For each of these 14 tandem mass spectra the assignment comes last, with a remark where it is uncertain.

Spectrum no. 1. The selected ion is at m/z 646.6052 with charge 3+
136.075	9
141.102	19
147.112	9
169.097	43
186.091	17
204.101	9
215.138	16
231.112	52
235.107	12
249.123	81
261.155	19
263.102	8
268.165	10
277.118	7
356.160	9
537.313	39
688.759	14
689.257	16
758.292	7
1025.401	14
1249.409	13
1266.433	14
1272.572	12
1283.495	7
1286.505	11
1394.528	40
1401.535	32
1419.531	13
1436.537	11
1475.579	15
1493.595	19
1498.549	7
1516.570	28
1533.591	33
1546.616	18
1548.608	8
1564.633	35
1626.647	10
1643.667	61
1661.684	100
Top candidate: EFPAVPYSAWDFNDNK plus a calcium ion in place of two protons (+37.947 Da), site not determined
Probability correct: 35%
Could also be: nothing close
Labelled peaks:
136.075	9	immonium Y
141.102	19	PA-CO internal
147.112	9	y1
169.097	43	PA internal
186.091	17	?
204.101	9	?
215.138	16	?
231.112	52	?
235.107	12	?
249.123	81	a2
261.155	19	y2
263.102	8	?
268.165	10	PAV internal
277.118	7	b2
356.160	9	b3-H2O
537.313	39	?
688.759	14	y11-H2O(2+)
689.257	16	y11-NH3(2+)
758.292	7	?
1025.401	14	?
1249.409	13	?
1266.433	14	?
1272.572	12	?
1283.495	7	b11-H2O
1286.505	11	?
1394.528	40	y11
1401.535	32	?
1419.531	13	?
1436.537	11	?
1475.579	15	y12-H2O
1493.595	19	y12
1498.549	7	?
1516.570	28	?
1533.591	33	?
1546.616	18	y13-H2O
1548.608	8	?
1564.633	35	y13
1626.647	10	?
1643.667	61	y14-H2O
1661.684	100	y14

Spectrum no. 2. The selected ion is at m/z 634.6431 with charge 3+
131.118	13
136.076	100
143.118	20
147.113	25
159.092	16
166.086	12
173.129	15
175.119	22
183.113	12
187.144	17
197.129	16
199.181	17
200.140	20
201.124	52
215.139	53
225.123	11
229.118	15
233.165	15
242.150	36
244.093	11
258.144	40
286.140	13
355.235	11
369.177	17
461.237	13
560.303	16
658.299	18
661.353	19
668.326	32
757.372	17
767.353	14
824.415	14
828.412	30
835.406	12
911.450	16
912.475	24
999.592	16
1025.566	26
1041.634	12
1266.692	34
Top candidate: (cam)-DLTLEQAYSYTVENAK
Probability correct: 65%
Could also be: nothing close
Labelled peaks:
131.118	13	?
136.076	100	immonium Y
143.118	20	?
147.113	25	y1
159.092	16	?
166.086	12	?
173.129	15	?
175.119	22	?
183.113	12	?
187.144	17	LT-CO internal
197.129	16	LT-H2O internal
199.181	17	?
200.140	20	y2-H2O
201.124	52	y2-NH3
215.139	53	LT internal
225.123	11	?
229.118	15	VE internal
233.165	15	?
242.150	36	?
244.093	11	EN internal
258.144	40	a2
286.140	13	b2
355.235	11	?
369.177	17	b3-H2O
461.237	13	y4
560.303	16	y5
658.299	18	?
661.353	19	y6
668.326	32	?
757.372	17	b6
767.353	14	?
824.415	14	y7
828.412	30	b7
835.406	12	?
911.450	16	y8
912.475	24	?
999.592	16	?
1025.566	26	?
1041.634	12	?
1266.692	34	?

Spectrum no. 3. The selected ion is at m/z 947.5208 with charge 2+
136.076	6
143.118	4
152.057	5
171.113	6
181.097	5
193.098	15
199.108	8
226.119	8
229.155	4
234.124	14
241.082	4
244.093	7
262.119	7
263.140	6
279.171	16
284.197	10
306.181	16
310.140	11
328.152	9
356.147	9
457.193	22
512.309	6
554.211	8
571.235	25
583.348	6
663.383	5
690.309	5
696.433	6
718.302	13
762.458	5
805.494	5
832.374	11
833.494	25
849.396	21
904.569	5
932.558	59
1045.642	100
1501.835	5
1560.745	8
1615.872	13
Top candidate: IGIVELAHVLPTEENFL
Probability correct: 99%
Could also be: nothing close
Modifications: none
Molecular formula: C88H140N20O26
Intensity explained: 79%
Organism: Mus musculus
Labelled peaks:
136.076	6	?
143.118	4	a2
152.057	5	?
171.113	6	b2
181.097	5	PT-H2O internal
193.098	15	?
199.108	8	PT internal
226.119	8	?
229.155	4	?
234.124	14	NF-CO internal
241.082	4	?
244.093	7	EN internal
262.119	7	NF internal
263.140	6	?
279.171	16	y2
284.197	10	b3
306.181	16	?
310.140	11	PTE-H2O internal
328.152	9	PTE internal
356.147	9	?
457.193	22	PTEE internal
512.309	6	b5
554.211	8	?
571.235	25	PTEEN internal
583.348	6	?
663.383	5	?
690.309	5	?
696.433	6	b7
718.302	13	PTEENF internal
762.458	5	?
805.494	5	a8
832.374	11	y7-NH3
833.494	25	b8
849.396	21	y7
904.569	5	a9
932.558	59	b9
1045.642	100	b10
1501.835	5	b14
1560.745	8	?
1615.872	13	b15

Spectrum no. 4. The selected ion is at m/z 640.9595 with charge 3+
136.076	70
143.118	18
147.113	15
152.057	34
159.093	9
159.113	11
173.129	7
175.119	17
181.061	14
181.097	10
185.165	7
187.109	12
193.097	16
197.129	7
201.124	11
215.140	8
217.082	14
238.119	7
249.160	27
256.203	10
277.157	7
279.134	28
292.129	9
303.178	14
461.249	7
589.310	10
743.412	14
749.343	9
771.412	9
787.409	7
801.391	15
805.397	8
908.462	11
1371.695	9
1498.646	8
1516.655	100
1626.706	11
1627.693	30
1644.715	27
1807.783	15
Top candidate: LYQPEYQEVSTEEQR + a sodium ion in place of a proton (+21.982 Da) (site open)
Probability correct: 40%
Could also be: nothing close
Labelled peaks:
136.076	70	immonium Y
143.118	18	?
147.113	15	?
152.057	34	?
159.093	9	?
159.113	11	VS-CO internal
173.129	7	?
175.119	17	y1
181.061	14	?
181.097	10	?
185.165	7	?
187.109	12	VS internal
193.097	16	?
197.129	7	?
201.124	11	?
215.140	8	?
217.082	14	?
238.119	7	?
249.160	27	a2
256.203	10	?
277.157	7	b2
279.134	28	?
292.129	9	YQ internal
303.178	14	y2
461.249	7	?
589.310	10	?
743.412	14	?
749.343	9	y6
771.412	9	?
787.409	7	?
801.391	15	?
805.397	8	?
908.462	11	?
1371.695	9	?
1498.646	8	y12-H2O
1516.655	100	y12
1626.706	11	y13-H2O
1627.693	30	y13-NH3
1644.715	27	y13
1807.783	15	y14

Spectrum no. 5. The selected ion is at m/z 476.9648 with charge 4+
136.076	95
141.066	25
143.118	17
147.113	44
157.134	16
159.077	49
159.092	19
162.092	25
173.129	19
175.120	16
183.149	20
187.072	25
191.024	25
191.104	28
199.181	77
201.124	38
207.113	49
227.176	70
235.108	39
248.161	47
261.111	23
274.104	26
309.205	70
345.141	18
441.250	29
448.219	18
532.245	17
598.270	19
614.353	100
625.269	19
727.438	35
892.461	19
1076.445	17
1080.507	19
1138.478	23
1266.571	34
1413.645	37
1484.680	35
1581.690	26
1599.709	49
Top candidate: FSADAFADQLYQYVTK with a calcium ion in place of two protons (+37.947 Da) (unlocalised)
Probability correct: 90%
Could also be: nothing close
Organism: Mus musculus
Labelled peaks:
136.076	95	immonium Y
141.066	25	?
143.118	17	?
147.113	44	y1
157.134	16	?
159.077	49	?
159.092	19	?
162.092	25	?
173.129	19	?
175.120	16	?
183.149	20	?
187.072	25	?
191.024	25	?
191.104	28	?
199.181	77	?
201.124	38	?
207.113	49	a2
227.176	70	?
235.108	39	b2
248.161	47	y2
261.111	23	?
274.104	26	SAD internal
309.205	70	?
345.141	18	SADA internal
441.250	29	?
448.219	18	?
532.245	17	?
598.270	19	y9(2+)
614.353	100	?
625.269	19	?
727.438	35	?
892.461	19	?
1076.445	17	?
1080.507	19	?
1138.478	23	?
1266.571	34	y10
1413.645	37	y11
1484.680	35	y12
1581.690	26	y13-H2O
1599.709	49	y13

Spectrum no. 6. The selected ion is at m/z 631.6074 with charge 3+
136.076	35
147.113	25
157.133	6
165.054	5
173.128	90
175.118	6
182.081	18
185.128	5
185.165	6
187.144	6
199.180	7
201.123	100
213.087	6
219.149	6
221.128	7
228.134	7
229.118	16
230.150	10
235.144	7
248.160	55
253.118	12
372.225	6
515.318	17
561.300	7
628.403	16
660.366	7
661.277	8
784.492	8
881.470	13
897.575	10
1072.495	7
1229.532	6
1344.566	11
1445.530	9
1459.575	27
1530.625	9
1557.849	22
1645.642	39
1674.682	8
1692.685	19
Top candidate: SIVDLYTGNVEDDADTK and a calcium ion in place of two protons (+37.947 Da), position not fixed by the fragments
Probability correct: 40%
Could also be: nothing close
Labelled peaks:
136.076	35	immonium Y
147.113	25	y1
157.133	6	?
165.054	5	?
173.128	90	a2
175.118	6	?
182.081	18	?
185.128	5	?
185.165	6	?
187.144	6	?
199.180	7	?
201.123	100	b2
213.087	6	?
219.149	6	?
221.128	7	?
228.134	7	?
229.118	16	DL internal
230.150	10	y2-H2O
235.144	7	?
248.160	55	y2
253.118	12	?
372.225	6	?
515.318	17	?
561.300	7	?
628.403	16	?
660.366	7	?
661.277	8	?
784.492	8	?
881.470	13	?
897.575	10	?
1072.495	7	?
1229.532	6	b11
1344.566	11	b12
1445.530	9	?
1459.575	27	b13
1530.625	9	b14
1557.849	22	?
1645.642	39	b15
1674.682	8	y15-H2O
1692.685	19	y15

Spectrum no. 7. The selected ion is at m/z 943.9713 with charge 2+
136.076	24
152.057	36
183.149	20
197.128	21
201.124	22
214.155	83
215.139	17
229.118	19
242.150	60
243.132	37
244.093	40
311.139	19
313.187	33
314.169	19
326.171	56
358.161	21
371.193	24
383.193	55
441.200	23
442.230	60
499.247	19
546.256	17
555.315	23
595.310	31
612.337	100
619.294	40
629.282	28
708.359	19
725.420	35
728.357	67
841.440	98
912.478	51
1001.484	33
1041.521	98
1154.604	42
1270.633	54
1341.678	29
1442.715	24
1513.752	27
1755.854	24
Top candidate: DREDIVIAELDATANEL
Probability correct: 90%
Could also be: nothing close
Modifications: none
Molecular formula: C79H131N21O32
Intensity explained: 30%
Organism: Mus musculus
Labelled peaks:
136.076	24	?
152.057	36	?
183.149	20	?
197.128	21	?
201.124	22	?
214.155	83	?
215.139	17	?
229.118	19	?
242.150	60	?
243.132	37	y2-H2O
244.093	40	?
311.139	19	?
313.187	33	?
314.169	19	IAE internal
326.171	56	?
358.161	21	y3-NH3
371.193	24	?
383.193	55	?
441.200	23	?
442.230	60	?
499.247	19	?
546.256	17	?
555.315	23	?
595.310	31	?
612.337	100	?
619.294	40	?
629.282	28	b5
708.359	19	?
725.420	35	?
728.357	67	b6
841.440	98	b7
912.478	51	b8
1001.484	33	?
1041.521	98	b9
1154.604	42	b10
1270.633	54	?
1341.678	29	?
1442.715	24	?
1513.752	27	?
1755.854	24	?

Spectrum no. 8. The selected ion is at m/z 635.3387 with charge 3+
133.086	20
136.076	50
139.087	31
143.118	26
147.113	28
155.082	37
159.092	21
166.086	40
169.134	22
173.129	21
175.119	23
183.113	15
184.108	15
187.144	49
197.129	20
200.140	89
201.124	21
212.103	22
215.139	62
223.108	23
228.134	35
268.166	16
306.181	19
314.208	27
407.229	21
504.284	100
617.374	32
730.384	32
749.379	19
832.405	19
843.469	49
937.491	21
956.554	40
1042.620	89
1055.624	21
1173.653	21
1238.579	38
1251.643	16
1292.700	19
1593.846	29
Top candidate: (cam)-GPVPWHTINLDLPPYK
Probability correct: 70%
Could also be: nothing close
Labelled peaks:
133.086	20	?
136.076	50	immonium Y
139.087	31	?
143.118	26	?
147.113	28	y1
155.082	37	?
159.092	21	immonium W
166.086	40	?
169.134	22	?
173.129	21	?
175.119	23	?
183.113	15	?
184.108	15	a2
187.144	49	?
197.129	20	?
200.140	89	?
201.124	21	?
212.103	22	b2
215.139	62	?
223.108	23	?
228.134	35	?
268.166	16	?
306.181	19	?
314.208	27	?
407.229	21	y3
504.284	100	y4
617.374	32	y5
730.384	32	?
749.379	19	PWHTIN internal
832.405	19	b7
843.469	49	?
937.491	21	?
956.554	40	?
1042.620	89	?
1055.624	21	?
1173.653	21	y10
1238.579	38	?
1251.643	16	?
1292.700	19	y11-H2O
1593.846	29	y13

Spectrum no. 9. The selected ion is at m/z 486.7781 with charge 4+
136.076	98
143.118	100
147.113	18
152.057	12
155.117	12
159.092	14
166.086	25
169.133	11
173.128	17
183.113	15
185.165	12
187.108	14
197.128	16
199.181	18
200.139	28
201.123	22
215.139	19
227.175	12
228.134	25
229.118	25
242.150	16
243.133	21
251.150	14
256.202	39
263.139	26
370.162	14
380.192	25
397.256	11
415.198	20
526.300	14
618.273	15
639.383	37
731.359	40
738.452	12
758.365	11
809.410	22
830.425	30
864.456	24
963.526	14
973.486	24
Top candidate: LIDLH(cam)TNVATAVLEHIK
Probability correct: 20%
Could also be: (cam)-LIDLHTNVATAVLEHIK 10%
These differ only in where the modification sits.
Labelled peaks (top candidate):
136.076	98	?
143.118	100	?
147.113	18	y1
152.057	12	?
155.117	12	?
159.092	14	?
166.086	25	?
169.133	11	?
173.128	17	?
183.113	15	?
185.165	12	?
187.108	14	?
197.128	16	?
199.181	18	a2
200.139	28	?
201.123	22	?
215.139	19	?
227.175	12	b2
228.134	25	?
229.118	25	?
242.150	16	?
243.133	21	?
251.150	14	?
256.202	39	?
263.139	26	?
370.162	14	?
380.192	25	?
397.256	11	y3
415.198	20	?
526.300	14	y4
618.273	15	?
639.383	37	y5
731.359	40	?
738.452	12	y6
758.365	11	?
809.410	22	?
830.425	30	?
864.456	24	b7
963.526	14	b8
973.486	24	?

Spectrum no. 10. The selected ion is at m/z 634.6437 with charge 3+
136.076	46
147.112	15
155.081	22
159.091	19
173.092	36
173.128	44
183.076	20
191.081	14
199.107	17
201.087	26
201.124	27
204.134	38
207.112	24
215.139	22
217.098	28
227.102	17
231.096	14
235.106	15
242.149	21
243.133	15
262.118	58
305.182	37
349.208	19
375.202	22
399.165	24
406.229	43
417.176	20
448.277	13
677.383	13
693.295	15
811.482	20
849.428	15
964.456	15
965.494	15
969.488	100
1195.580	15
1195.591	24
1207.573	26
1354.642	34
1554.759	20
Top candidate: FNLTETPEPDIHQGFR via the M+1 peak
Probability correct: 50%
Could also be: nothing close
Labelled peaks:
136.076	46	?
147.112	15	?
155.081	22	?
159.091	19	?
173.092	36	?
173.128	44	?
183.076	20	?
191.081	14	?
199.107	17	?
201.087	26	?
201.124	27	?
204.134	38	?
207.112	24	?
215.139	22	?
217.098	28	?
227.102	17	?
231.096	14	?
235.106	15	?
242.149	21	?
243.133	15	?
262.118	58	b2
305.182	37	?
349.208	19	?
375.202	22	b3
399.165	24	?
406.229	43	?
417.176	20	?
448.277	13	?
677.383	13	?
693.295	15	?
811.482	20	?
849.428	15	?
964.456	15	?
965.494	15	?
969.488	100	y8
1195.580	15	y10
1195.591	24	?
1207.573	26	?
1354.642	34	?
1554.759	20	?

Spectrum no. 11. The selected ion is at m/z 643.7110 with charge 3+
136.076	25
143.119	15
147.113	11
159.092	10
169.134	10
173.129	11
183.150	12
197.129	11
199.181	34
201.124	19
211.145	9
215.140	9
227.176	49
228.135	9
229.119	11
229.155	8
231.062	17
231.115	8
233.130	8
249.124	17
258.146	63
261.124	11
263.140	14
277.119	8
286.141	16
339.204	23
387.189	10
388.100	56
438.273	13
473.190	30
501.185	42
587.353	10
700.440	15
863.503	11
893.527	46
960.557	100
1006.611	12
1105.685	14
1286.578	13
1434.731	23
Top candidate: (cam)-DITPLQVVLPNTALHLK
Probability correct: 35%
Could also be: nothing close
Labelled peaks:
136.076	25	?
143.119	15	?
147.113	11	y1
159.092	10	?
169.134	10	?
173.129	11	?
183.150	12	?
197.129	11	?
199.181	34	?
201.124	19	?
211.145	9	?
215.140	9	?
227.176	49	?
228.135	9	?
229.119	11	?
229.155	8	?
231.062	17	?
231.115	8	?
233.130	8	?
249.124	17	?
258.146	63	a2
261.124	11	?
263.140	14	?
277.119	8	?
286.141	16	b2
339.204	23	PLQ internal
387.189	10	b3
388.100	56	?
438.273	13	PLQV internal
473.190	30	?
501.185	42	?
587.353	10	?
700.440	15	?
863.503	11	?
893.527	46	y8
960.557	100	?
1006.611	12	y9
1105.685	14	y10
1286.578	13	?
1434.731	23	?

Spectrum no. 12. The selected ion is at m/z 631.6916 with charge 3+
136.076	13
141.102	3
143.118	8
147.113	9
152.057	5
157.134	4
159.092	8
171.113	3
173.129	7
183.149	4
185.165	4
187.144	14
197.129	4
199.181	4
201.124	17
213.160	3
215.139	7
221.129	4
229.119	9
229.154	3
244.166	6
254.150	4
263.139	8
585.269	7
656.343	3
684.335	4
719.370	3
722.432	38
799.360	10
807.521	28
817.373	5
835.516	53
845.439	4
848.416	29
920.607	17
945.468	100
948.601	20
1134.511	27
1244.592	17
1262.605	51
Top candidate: unassigned

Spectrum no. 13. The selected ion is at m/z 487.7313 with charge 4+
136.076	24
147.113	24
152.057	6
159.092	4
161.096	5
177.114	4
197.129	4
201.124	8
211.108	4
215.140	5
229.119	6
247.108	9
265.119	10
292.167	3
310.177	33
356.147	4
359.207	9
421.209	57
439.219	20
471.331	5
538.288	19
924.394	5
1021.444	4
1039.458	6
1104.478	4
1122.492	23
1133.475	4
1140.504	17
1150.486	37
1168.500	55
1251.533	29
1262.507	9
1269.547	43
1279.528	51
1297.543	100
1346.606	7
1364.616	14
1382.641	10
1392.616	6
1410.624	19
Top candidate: EISLWFQPEELVEYK plus a calcium ion in place of two protons (+37.947 Da), site not determined
Probability correct: 90%
Could also be: nothing close
Organism: Mus musculus
Labelled peaks:
136.076	24	immonium Y
147.113	24	y1
152.057	6	?
159.092	4	immonium W
161.096	5	?
177.114	4	?
197.129	4	?
201.124	8	IS internal
211.108	4	y3-H2O(2+)
215.140	5	?
229.119	6	VE internal
247.108	9	?
265.119	10	?
292.167	3	y2-H2O
310.177	33	y2
356.147	4	PEE internal
359.207	9	?
421.209	57	y3-H2O
439.219	20	y3
471.331	5	?
538.288	19	y4
924.394	5	b7-H2O
1021.444	4	b8-H2O
1039.458	6	b8
1104.478	4	?
1122.492	23	?
1133.475	4	?
1140.504	17	a9
1150.486	37	b9-H2O
1168.500	55	b9
1251.533	29	?
1262.507	9	?
1269.547	43	a10
1279.528	51	b10-H2O
1297.543	100	b10
1346.606	7	?
1364.616	14	?
1382.641	10	a11
1392.616	6	b11-H2O
1410.624	19	b11

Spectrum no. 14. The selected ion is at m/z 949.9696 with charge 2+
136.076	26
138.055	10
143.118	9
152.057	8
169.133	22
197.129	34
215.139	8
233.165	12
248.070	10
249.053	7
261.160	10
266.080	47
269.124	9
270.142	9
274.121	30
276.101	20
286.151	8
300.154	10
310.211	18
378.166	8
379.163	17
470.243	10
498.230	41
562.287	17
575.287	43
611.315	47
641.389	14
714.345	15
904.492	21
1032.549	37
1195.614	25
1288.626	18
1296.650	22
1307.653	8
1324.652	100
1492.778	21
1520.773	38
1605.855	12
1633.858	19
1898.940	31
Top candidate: ERPDLPPVQYEPVLC(cam)S
Probability correct: 99%
Could also be: nothing close
Modifications: carbamidomethylation on C15
Molecular formula: C84H131N21O27S
Intensity explained: 83%
Organism: Mus musculus
Labelled peaks:
136.076	26	immonium Y
138.055	10	?
143.118	9	?
152.057	8	?
169.133	22	PV-CO internal
197.129	34	PV internal
215.139	8	?
233.165	12	?
248.070	10	y2-H2O
249.053	7	?
261.160	10	?
266.080	47	y2
269.124	9	b2-NH3
270.142	9	?
274.121	30	LC(cam) internal
276.101	20	?
286.151	8	b2
300.154	10	?
310.211	18	PVL internal
378.166	8	?
379.163	17	y3
470.243	10	PVLC(cam) internal
498.230	41	b4
562.287	17	?
575.287	43	y5
611.315	47	b5
641.389	14	?
714.345	15	PPVQYE internal
904.492	21	b8
1032.549	37	b9
1195.614	25	b10
1288.626	18	y11
1296.650	22	a11
1307.653	8	?
1324.652	100	b11
1492.778	21	a13
1520.773	38	b13
1605.855	12	a14
1633.858	19	b14
1898.940	31	p

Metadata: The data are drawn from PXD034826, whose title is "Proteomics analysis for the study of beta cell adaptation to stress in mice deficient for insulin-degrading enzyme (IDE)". Organism of origin: Mus musculus. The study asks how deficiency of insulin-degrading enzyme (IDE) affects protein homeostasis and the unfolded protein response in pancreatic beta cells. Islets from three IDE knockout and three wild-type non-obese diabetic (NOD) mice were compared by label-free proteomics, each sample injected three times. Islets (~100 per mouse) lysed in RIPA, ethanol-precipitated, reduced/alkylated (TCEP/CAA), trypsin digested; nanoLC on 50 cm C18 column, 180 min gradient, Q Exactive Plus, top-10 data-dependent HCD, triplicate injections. Digestion: trypsin. Multiply charged fragments may be listed at their singly charged m/z, since the data were charge-deconvoluted.